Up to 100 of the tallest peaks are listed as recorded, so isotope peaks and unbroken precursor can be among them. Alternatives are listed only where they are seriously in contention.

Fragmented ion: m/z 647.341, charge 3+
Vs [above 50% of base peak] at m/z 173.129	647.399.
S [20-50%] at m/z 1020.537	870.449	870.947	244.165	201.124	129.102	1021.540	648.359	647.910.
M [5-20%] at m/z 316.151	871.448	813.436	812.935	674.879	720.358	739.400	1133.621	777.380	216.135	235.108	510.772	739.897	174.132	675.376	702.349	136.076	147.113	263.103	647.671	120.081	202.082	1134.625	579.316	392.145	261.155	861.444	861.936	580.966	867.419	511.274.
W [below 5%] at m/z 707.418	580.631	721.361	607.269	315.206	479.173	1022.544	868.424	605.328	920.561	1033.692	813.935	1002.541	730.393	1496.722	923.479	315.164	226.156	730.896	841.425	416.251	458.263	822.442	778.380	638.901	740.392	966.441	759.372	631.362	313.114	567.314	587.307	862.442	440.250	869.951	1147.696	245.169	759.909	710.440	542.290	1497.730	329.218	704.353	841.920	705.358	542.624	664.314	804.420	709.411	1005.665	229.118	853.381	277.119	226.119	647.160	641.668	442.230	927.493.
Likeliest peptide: SLDFESKLPTDKYTAPK (prob. 0.99)
Mods: none
Chemical formula: C88H138N20O29
Bond coverage: 14 of 16
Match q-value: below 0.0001
Protein match: UPF0246 protein Celly_0562 (Celly_0562, F0RAK4)
Taxon: Cellulophaga lytica
Ion assignments: 120.081 = imm(F); 129.102 = y1-H2O; 136.076 = imm(Y); 147.113 = y1; 173.129 = a2; 174.132 = a2 isotope; 201.124 = b2; 216.135 = SK internal; 226.156 = y2-H2O; 229.118 = LD internal; 235.108 = DF-CO internal; 244.165 = y2; 245.169 = y2 isotope; 263.103 = DF internal; 277.119 = FE internal; 315.206 = y3; 316.151 = b3; 329.218 = SKL internal; 392.145 = DFE internal; 416.251 = y4; 442.230 = PTDK internal; 458.263 = ESKL internal; 510.772 = y9++; 511.274 = y9++ isotope; 542.290 = y14+++; 542.624 = y14+++ isotope; 567.314 = y10++; 579.316 = y5; 580.631 = y15+++; 580.966 = y15+++ isotope; 631.362 = y11++; 641.668 = precursor-NH3+++; 674.879 = y12++; 675.376 = y12++ isotope; 730.393 = y13-H2O++; 730.896 = y13-H2O++ isotope; 739.400 = y13++; 739.897 = y13++ isotope; 804.420 = y7-H2O; 812.935 = y14++; 813.436 = y14++ isotope; 813.935 = y14++ 2nd isotope; 822.442 = y7; 861.444 = y15-H2O++; 870.449 = y15++; 870.947 = y15++ isotope; 871.448 = y15++ 2nd isotope; 923.479 = y8; 1020.537 = y9; 1021.540 = y9 isotope; 1022.544 = y9 2nd isotope; 1133.621 = y10; 1134.625 = y10 isotope

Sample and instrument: Species in the dataset: Cellulophaga lytica and Pseudosulfitobacter pseudonitzschiae. Recorded for this sample: material: cells from agar colonies; medium: RMAR agar (1.2% agar). Digestion of the proteins employed trypsin. The peptide ions were fragmented by HCD; the mass spectrometer was Orbitrap Exploris 480.